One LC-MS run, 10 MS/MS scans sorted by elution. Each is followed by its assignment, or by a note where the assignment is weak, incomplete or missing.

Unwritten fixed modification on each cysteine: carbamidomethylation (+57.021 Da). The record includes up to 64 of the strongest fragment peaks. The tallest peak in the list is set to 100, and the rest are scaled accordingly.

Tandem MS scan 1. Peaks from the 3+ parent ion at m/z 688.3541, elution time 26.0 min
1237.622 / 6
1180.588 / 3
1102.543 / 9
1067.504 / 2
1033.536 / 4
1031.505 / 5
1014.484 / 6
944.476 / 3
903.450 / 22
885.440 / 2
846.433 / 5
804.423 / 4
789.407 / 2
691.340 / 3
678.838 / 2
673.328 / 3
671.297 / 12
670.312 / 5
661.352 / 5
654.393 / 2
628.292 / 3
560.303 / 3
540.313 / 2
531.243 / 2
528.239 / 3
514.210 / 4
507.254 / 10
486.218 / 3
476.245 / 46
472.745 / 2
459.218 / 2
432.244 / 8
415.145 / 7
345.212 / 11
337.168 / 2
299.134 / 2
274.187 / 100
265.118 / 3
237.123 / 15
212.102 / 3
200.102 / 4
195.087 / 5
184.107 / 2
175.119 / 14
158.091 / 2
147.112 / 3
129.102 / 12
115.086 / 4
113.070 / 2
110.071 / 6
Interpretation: TYKNPSLR[+0.9840]AQGGQTQSPTK
Certainty: 0.98
PTMs: citrullination on R8
Residues whose order the peaks leave open: T1-Y2, K3-N4, P5-S6, P17-T18
Annotated peaks:
- y1-H2O, 129.102
- y1, 147.112
- a2, 237.123
- b2, 265.118
- NPS internal, 299.134
- b6-H2O++, 337.168
- y3, 345.212
- y4, 432.244
- b8-NH3++, 472.745
- b4, 507.254
- y5, 560.303
- y6, 661.352
- b6-H2O, 673.328
- b6, 691.340
- y7, 789.407
- b7, 804.423
- y8, 846.433
- y9-H2O, 885.440
- y9, 903.450
- b8-NH3, 944.476
- y10-NH3, 1014.484
- y10, 1031.505
- y11, 1102.543

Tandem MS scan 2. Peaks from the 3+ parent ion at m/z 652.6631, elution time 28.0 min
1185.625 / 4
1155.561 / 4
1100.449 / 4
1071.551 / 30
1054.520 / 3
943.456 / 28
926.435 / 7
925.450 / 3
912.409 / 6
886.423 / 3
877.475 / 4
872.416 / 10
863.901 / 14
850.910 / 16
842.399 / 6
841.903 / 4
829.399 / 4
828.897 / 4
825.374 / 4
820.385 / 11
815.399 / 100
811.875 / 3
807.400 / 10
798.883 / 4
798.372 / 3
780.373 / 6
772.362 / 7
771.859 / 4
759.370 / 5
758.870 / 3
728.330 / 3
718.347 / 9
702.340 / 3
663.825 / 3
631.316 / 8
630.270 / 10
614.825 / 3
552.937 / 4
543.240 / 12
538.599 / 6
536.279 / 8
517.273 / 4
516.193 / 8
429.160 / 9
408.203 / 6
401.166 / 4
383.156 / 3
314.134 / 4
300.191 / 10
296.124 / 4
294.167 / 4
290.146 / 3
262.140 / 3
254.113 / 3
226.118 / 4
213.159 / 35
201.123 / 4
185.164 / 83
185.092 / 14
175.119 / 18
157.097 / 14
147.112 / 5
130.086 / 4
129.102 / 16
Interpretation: VISPSEDR[+0.9840]KQPSNNLDR
Certainty: 0.99
PTMs: citrullination on R8
Residues whose order the peaks leave open: V1-I2, S5-D7, N14-L15
Annotated peaks:
- SP-CO internal, 157.097
- y1, 175.119
- SP internal, 185.092
- a2, 185.164
- IS internal, 201.123
- b2, 213.159
- QP internal, 226.118
- y2, 290.146
- PSE-H2O internal, 296.124
- b3, 300.191
- PSE internal, 314.134
- SPSE internal, 401.166
- y7++, 408.203
- PSED internal, 429.160
- y4, 517.273
- y9++, 536.279
- y14+++, 552.937
- y10++, 614.825
- y5, 631.316
- y11-NH3++, 663.825
- y6, 718.347
- y13-NH3++, 771.859
- y13-NH3++ isotope, 772.362
- y13++, 780.373
- y7-NH3, 798.372
- y7, 815.399
- y14-NH3++, 820.385
- y14++, 828.897
- y14++ isotope, 829.399
- y15-NH3++, 863.901
- y15++, 872.416
- y8-H2O, 925.450
- y8-NH3, 926.435
- y8, 943.456
- y9-NH3, 1054.520
- y9, 1071.551

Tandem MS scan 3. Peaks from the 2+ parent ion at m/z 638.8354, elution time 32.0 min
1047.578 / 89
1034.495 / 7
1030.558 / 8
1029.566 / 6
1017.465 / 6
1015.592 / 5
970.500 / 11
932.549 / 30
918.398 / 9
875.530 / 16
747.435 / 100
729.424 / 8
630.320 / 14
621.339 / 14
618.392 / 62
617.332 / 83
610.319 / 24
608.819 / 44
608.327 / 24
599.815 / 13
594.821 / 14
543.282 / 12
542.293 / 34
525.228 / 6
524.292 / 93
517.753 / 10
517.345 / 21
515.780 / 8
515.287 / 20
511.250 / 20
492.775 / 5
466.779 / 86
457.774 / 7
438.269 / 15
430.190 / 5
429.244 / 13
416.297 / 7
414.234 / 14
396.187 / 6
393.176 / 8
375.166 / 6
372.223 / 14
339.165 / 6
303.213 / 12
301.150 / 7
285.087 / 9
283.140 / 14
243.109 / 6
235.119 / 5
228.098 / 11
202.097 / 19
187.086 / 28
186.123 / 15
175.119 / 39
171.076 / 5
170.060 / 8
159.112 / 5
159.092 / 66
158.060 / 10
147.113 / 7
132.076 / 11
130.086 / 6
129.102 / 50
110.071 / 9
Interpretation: [+43.0058]-WDGKETTIKR
Certainty: 0.99
PTMs: carbamylation on the N-terminus
Residues whose order the peaks leave open: none
Annotated peaks:
- immonium W, 159.092
- y1, 175.119
- GK internal, 186.123
- a1, 202.097
- DGK internal, 301.150
- y2, 303.213
- y3, 416.297
- DGKE internal, 430.190
- y7++, 438.269
- y8-H2O++, 457.774
- y8++, 466.779
- y9-H2O++, 515.287
- y9-NH3++, 515.780
- y4, 517.345
- y9++, 524.292
- y5, 618.392
- parent-NH3++, 630.320
- y6-H2O, 729.424
- y6, 747.435
- y7, 875.530
- y8, 932.549
- y9-H2O, 1029.566
- y9-NH3, 1030.558
- y9, 1047.578

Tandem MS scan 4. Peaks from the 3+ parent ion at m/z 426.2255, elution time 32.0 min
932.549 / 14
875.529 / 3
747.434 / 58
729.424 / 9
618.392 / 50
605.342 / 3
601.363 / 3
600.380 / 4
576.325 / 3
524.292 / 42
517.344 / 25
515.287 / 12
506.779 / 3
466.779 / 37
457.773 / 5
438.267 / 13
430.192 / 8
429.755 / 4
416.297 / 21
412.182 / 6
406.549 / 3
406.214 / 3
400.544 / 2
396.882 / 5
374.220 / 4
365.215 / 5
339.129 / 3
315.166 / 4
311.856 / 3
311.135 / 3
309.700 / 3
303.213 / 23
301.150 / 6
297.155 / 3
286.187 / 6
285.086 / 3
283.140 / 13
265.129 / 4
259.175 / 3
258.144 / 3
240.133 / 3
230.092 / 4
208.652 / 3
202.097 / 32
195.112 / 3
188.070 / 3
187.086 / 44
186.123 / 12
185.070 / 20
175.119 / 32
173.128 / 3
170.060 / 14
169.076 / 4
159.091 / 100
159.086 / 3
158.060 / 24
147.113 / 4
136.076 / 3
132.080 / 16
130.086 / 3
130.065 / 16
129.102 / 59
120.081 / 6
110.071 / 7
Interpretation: [+43.0058]-WDGKETTIKR
Certainty: 0.99
PTMs: carbamylation on the N-terminus
Residues whose order the peaks leave open: none
Annotated peaks:
- immonium W, 159.091
- y1, 175.119
- GK internal, 186.123
- a1, 202.097
- y3++, 208.652
- b1, 230.092
- KE-H2O internal, 240.133
- KE internal, 258.144
- y4++, 259.175
- y2-NH3, 286.187
- GKE-H2O internal, 297.155
- DGK internal, 301.150
- y2, 303.213
- y5++, 309.700
- GKE internal, 315.166
- y6-H2O++, 365.215
- y6++, 374.220
- y3, 416.297
- y7-NH3++, 429.755
- DGKE internal, 430.192
- y7++, 438.267
- y8-H2O++, 457.773
- y8++, 466.779
- y9-H2O++, 515.287
- y4, 517.344
- y9++, 524.292
- y5-H2O, 600.380
- y5-NH3, 601.363
- y5, 618.392
- y6-H2O, 729.424
- y6, 747.434
- y7, 875.529
- y8, 932.549

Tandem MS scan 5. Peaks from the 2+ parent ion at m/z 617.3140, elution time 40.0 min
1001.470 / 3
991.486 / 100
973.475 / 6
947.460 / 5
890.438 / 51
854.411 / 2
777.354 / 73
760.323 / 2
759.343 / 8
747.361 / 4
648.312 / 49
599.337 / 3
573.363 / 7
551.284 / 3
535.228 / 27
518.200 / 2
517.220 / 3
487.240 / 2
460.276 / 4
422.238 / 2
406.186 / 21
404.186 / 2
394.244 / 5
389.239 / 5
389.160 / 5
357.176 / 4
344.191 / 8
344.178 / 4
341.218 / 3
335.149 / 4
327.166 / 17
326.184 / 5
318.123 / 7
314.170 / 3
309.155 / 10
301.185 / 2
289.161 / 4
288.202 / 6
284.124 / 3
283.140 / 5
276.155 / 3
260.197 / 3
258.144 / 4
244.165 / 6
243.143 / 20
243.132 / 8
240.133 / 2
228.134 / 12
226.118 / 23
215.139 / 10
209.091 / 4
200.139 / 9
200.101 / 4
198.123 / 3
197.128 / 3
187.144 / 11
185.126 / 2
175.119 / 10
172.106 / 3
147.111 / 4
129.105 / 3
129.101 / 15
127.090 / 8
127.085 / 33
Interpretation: [+43.0058]-AKTLEIEACR
Certainty: 0.99
PTMs: carbamylation on the N-terminus
Residues whose order the peaks leave open: A1-K2
Annotated peaks:
- y1, 175.119
- TL-CO internal, 187.144
- TL-H2O internal, 197.128
- TL internal, 215.139
- b2-NH3, 226.118
- LE internal, 243.132
- b2, 243.143
- IEA internal, 314.170
- y2-NH3, 318.123
- b3-H2O, 326.184
- b3-NH3, 327.166
- y2, 335.149
- TLE internal, 344.178
- b3, 344.191
- y3-NH3, 389.160
- y3, 406.186
- y8-H2O++, 487.240
- y4-H2O, 517.220
- y4-NH3, 518.200
- y4, 535.228
- y9-H2O++, 551.284
- y5, 648.312
- y6-H2O, 759.343
- y6-NH3, 760.323
- y6, 777.354
- y7, 890.438
- y8-H2O, 973.475
- y8, 991.486

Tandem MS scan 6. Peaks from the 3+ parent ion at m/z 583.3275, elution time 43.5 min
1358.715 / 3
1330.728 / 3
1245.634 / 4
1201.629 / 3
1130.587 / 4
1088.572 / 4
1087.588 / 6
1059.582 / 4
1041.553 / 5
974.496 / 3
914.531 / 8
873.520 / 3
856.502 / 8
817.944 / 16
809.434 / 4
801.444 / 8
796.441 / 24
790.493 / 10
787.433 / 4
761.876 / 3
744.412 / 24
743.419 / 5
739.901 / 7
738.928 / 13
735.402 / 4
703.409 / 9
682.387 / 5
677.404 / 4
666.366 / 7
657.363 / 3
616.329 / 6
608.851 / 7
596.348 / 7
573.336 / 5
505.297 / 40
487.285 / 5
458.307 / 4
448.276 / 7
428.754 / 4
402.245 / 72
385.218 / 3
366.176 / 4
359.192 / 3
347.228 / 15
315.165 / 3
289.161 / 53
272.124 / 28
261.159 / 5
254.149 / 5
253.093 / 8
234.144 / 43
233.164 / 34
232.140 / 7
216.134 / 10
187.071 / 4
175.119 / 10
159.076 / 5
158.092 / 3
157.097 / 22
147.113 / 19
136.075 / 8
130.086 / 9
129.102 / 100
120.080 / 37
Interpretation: GVDAQ[+0.9840]GTLSKIFKLGGR
Certainty: 0.99
PTMs: deamidation on Q5
Residues whose order the peaks leave open: G1-V2, Q5-K10, F12-K13
Annotated peaks:
- immonium F, 120.080
- a2, 129.102
- b2, 157.097
- y1-NH3, 158.092
- GT internal, 159.076
- y1, 175.119
- DA internal, 187.071
- SK internal, 216.134
- y2, 232.140
- IF-CO internal, 233.164
- IF internal, 261.159
- b3, 272.124
- y3, 289.161
- GTLS internal, 359.192
- y4-NH3, 385.218
- y4, 402.245
- y6, 677.404
- y13++, 703.409
- y14++, 738.928
- b16++, 787.433
- y7, 790.493
- y15++, 796.441

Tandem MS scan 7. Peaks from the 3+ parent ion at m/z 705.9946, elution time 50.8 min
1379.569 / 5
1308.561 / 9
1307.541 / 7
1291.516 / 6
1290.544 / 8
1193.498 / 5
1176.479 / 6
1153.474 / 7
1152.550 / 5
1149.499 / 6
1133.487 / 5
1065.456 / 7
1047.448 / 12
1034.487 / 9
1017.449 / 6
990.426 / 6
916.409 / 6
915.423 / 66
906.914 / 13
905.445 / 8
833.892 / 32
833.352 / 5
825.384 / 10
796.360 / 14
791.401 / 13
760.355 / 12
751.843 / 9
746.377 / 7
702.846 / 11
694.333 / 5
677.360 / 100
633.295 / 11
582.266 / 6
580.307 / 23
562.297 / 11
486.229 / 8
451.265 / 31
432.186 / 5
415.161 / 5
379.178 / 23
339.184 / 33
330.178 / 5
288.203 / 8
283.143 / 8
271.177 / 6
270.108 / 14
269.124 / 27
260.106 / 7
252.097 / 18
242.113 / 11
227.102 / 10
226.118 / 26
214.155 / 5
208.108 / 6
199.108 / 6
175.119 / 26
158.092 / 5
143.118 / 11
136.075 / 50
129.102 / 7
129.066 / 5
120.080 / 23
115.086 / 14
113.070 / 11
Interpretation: ER[+0.9840]YFDRVDENNPEYLR
Certainty: 0.99
PTMs: citrullination on R2
Residues whose order the peaks leave open: E1-R2, R6-D8
Annotated peaks:
- immonium F, 120.080
- immonium Y, 136.075
- y1-NH3, 158.092
- y1, 175.119
- PE-CO internal, 199.108
- PE internal, 227.102
- b2-H2O, 269.124
- b2-NH3, 270.108
- y2-NH3, 271.177
- y2, 288.203
- y5-H2O++, 330.178
- y5++, 339.184
- b3-H2O, 432.186
- y3, 451.265
- DRVD internal, 486.229
- y4-H2O, 562.297
- y4, 580.307
- YFDR internal, 582.266
- y5, 677.360
- y11-NH3++, 694.333
- y11++, 702.846
- y12-NH3++, 751.843
- y12++, 760.355
- y6, 791.401
- y13-NH3++, 825.384
- b13++, 833.352
- y13++, 833.892
- y7, 905.445
- y14-NH3++, 906.914
- y14++, 915.423
- y8, 1034.487
- b8-NH3, 1065.456

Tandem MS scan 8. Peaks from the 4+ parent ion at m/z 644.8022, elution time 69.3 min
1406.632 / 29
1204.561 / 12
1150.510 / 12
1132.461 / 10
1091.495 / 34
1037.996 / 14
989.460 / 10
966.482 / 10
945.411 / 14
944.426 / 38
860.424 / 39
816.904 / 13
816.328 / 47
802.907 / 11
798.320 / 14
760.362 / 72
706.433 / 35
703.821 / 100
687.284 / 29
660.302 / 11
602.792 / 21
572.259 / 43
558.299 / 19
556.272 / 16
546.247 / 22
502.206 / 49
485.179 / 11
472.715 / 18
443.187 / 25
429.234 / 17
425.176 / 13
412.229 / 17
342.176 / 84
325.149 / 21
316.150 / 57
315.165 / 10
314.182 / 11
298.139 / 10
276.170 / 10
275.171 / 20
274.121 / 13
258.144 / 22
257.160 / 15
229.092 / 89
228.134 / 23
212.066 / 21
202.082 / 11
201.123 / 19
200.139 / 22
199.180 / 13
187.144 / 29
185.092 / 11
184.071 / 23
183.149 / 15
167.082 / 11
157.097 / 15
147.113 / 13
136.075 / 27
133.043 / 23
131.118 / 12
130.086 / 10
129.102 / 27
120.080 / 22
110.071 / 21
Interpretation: NNLCPSGSNIISN[+0.9840]LFKEDCHQK
Certainty: 0.99
PTMs: deamidation on N13
Residues whose order the peaks leave open: S6-N9
Annotated peaks:
- immonium H, 110.071
- immonium F, 120.080
- y1-H2O, 129.102
- y1-NH3, 130.086
- immonium C(cam), 133.043
- y1, 147.113
- PS-CO internal, 157.097
- PS-H2O internal, 167.082
- SN-H2O internal, 184.071
- PS internal, 185.092
- NL-CO internal, 200.139
- IS internal, 201.123
- SN internal, 202.082
- b2-NH3, 212.066
- NL internal, 228.134
- b2, 229.092
- y2-H2O, 257.160
- y2-NH3, 258.144
- LC internal, 274.121
- y2, 275.171
- FK internal, 276.170
- ISN[+0.9840]-H2O internal, 298.139
- a3, 314.182
- SNI internal, 315.165
- ISN[+0.9840] internal, 316.150
- b3-NH3, 325.149
- b3, 342.176
- y3, 412.229
- IISN[+0.9840] internal, 429.234
- PSGSN internal, 443.187
- y7++, 472.715
- b4-NH3, 485.179
- b4, 502.206
- y8++, 546.247
- PSGSNI internal, 556.272
- y4, 572.259
- y9++, 602.792
- y10++, 660.302
- y5, 687.284
- y11++, 703.821
- y12++, 760.362
- y6-H2O, 798.320
- y6, 816.328
- y13++, 816.904
- y7, 944.426
- y17++, 989.460
- y18++, 1037.996
- y8, 1091.495
- y11, 1406.632

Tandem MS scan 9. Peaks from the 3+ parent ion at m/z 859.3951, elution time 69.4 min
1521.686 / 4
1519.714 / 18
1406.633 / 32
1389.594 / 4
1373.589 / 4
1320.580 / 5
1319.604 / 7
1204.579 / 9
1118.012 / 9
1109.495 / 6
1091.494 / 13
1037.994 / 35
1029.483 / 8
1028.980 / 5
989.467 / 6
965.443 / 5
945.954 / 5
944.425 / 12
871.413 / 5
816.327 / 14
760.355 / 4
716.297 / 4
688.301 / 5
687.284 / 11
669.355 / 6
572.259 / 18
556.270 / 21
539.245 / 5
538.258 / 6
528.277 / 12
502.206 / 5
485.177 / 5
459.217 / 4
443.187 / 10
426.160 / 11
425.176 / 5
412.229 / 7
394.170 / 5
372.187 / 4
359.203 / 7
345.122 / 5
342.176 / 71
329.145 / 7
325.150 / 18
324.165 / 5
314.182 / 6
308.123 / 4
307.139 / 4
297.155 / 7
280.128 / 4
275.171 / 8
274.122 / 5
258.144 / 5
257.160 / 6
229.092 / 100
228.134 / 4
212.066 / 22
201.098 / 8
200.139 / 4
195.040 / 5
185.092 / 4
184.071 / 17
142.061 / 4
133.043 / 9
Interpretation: NNLCPSGSNIISN[+0.9840]LFKEDCHQK
Certainty: 0.90
PTMs: deamidation on N13
Residues whose order the peaks leave open: G7-I10, Q21-K22
Annotated peaks:
- immonium C(cam), 133.043
- PS internal, 185.092
- NL-CO internal, 200.139
- a2, 201.098
- b2-NH3, 212.066
- NL internal, 228.134
- b2, 229.092
- y2-H2O, 257.160
- y2-NH3, 258.144
- LC internal, 274.122
- y2, 275.171
- a3, 314.182
- b3-H2O, 324.165
- b3-NH3, 325.150
- PSGS internal, 329.145
- b3, 342.176
- CPS internal, 345.122
- GSNI internal, 372.187
- y3, 412.229
- PSGSN internal, 443.187
- b4-NH3, 485.177
- b4, 502.206
- PSGSNI internal, 556.270
- y4, 572.259
- y5, 687.284
- y12++, 760.355
- y6, 816.327
- y7, 944.425
- y16++, 945.954
- y17++, 989.467
- y18-H2O++, 1028.980
- y18-NH3++, 1029.483
- y18++, 1037.994
- y8, 1091.494
- y19-NH3++, 1109.495
- y19++, 1118.012
- y9, 1204.579
- y10, 1319.604
- y11-NH3, 1389.594
- y11, 1406.633
- y12, 1519.714

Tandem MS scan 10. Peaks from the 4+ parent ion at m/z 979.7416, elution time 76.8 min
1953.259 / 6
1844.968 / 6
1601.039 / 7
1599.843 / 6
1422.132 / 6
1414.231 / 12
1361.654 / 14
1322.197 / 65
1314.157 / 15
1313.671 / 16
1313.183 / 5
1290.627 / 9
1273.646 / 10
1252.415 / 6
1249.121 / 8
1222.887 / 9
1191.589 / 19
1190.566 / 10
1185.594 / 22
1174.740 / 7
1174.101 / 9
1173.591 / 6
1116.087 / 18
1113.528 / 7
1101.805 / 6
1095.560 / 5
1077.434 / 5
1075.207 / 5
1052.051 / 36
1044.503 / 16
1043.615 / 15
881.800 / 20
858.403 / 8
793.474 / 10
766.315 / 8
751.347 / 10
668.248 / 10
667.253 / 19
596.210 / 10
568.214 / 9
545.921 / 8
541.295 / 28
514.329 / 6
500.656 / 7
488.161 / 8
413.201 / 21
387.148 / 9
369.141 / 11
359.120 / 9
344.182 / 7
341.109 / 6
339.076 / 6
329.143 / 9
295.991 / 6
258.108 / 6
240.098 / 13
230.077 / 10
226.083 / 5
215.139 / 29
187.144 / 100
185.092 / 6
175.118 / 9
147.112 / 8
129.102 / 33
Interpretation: TLENDEEQEALPSLDKPGWYSQGNAVHLYELLKK with an M+1 precursor
Certainty: 0.60
Alternative assignments: another sequence or form (0.40)
Annotated peaks:
- y1-H2O, 129.102
- y1, 147.112
- a2, 187.144
- b2, 215.139
- QEA internal, 329.143
- END-H2O internal, 341.109
- b3, 344.182
- END internal, 359.120
- EEQ-H2O internal, 369.141
- EEQ internal, 387.148
- PSLD internal, 413.201
- ENDE internal, 488.161
- PSLDK internal, 541.295
- y6, 793.474
- y23+++, 881.800
- y8, 1043.615
- y18++, 1052.051
- y23-H2O++, 1313.183
- y23-NH3++, 1313.671
- y23++, 1322.197

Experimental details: The sample comes from Homo sapiens. Sample details: clinical group: histologically normal; time: adult; material: spinal cord; extract: basic reversed-phase peptide fractionation; method: basic reversed-phase fractionation, LTQ Orbitrap Elite; fraction: 21. The peptides result from digestion with trypsin. Tandem mass spectra were obtained by HCD.